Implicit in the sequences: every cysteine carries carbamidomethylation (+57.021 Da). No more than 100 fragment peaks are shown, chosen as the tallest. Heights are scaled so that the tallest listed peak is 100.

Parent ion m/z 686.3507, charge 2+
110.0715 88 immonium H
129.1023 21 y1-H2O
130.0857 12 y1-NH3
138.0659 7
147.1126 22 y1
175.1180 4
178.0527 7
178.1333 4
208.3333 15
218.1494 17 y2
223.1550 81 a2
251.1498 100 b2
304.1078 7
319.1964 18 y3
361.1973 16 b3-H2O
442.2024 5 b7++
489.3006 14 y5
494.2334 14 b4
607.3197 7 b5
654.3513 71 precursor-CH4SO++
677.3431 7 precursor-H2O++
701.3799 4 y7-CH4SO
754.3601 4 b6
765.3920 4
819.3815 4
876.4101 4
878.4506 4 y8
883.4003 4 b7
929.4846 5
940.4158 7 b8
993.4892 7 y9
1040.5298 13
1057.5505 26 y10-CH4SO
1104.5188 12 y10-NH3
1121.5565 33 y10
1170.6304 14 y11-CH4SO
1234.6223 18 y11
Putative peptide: HLQDLM(+15.99)EGLTAK [99%]
Matched intensity: 90% | Order not shown by the fragments: none

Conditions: Taxon: Homo sapiens. Sample details: strain: 293A; material: immunopurified MARK2 gel band from transfected cells; genotype: MARK2-K82R (kinase inactive) overexpression. Proteolysis: trypsin. The peptide ions were fragmented by HCD; the mass spectrometer was Q Exactive HF.